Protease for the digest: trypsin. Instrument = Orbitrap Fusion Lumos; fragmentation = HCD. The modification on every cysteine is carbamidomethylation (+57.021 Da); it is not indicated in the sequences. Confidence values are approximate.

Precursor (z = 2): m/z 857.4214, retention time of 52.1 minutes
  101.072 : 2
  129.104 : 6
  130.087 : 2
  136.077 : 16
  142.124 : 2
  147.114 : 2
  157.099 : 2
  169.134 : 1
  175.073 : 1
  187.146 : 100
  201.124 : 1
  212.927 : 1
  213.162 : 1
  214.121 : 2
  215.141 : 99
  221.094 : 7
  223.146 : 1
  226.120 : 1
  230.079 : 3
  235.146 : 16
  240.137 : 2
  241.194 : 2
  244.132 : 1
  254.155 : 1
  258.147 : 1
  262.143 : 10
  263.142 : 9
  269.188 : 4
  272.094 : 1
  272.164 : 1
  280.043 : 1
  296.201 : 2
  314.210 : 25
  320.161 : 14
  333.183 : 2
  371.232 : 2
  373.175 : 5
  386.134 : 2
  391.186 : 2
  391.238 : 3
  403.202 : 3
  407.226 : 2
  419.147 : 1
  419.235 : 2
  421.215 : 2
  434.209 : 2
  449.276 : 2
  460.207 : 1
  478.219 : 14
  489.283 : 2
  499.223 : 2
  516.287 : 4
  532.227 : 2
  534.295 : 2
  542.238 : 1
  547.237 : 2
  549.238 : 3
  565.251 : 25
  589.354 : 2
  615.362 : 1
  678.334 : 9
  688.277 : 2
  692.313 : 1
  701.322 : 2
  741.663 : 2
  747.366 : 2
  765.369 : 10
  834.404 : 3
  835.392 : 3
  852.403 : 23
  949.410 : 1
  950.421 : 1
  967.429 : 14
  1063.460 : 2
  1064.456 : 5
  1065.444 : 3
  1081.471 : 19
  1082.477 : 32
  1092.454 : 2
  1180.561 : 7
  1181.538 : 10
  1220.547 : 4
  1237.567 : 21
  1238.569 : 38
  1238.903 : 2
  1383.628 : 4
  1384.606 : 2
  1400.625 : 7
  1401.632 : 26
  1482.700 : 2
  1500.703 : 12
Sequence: TIVYGVNDSSLSSEDK
How sure: secure, 99%
Other contenders: -
Monoisotopic mass: 1712.8105 Da
Mass error: +10.4 ppm
Intensity explained: 70%
Bonds covered: 14 of 15
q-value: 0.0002
Precursor neutral mass: 1712.828 Da
Peak identities: y1 +K 147.114; y2 +D 262.143; y3 +E 391.186; y4 +S 478.219; y5 +S 565.251; y6 +L 678.334; y7 +S 765.369; y8 +S 852.403; y9 +D 967.429; y10 +N 1081.471; y12 +GV 1237.567; y13 +Y 1400.625; b2 +TI 215.141; b3 +V 314.210; b5 +YG 534.295; y1-H2O 129.104; y1-NH3 130.087; y2-H2O 244.132; y3-H2O 373.175; y4-H2O 460.207; y5-H2O 547.237; y7-H2O 747.366; y10-H2O 1063.460; y10-NH3 1064.456; y12-NH3 1220.547; b3-H2O 296.201; b5-H2O 516.287; a2 187.146; int GV 157.099; int SS 175.073; int SL 201.124; int IV 213.162; int VN 214.121; int YG 221.094; int ND 230.079; int VY-CO 235.146; int VY 263.142; int VYG 320.161; int SSED 419.147; int VYGV 419.235; int YGVN 434.209; imm. Y 136.077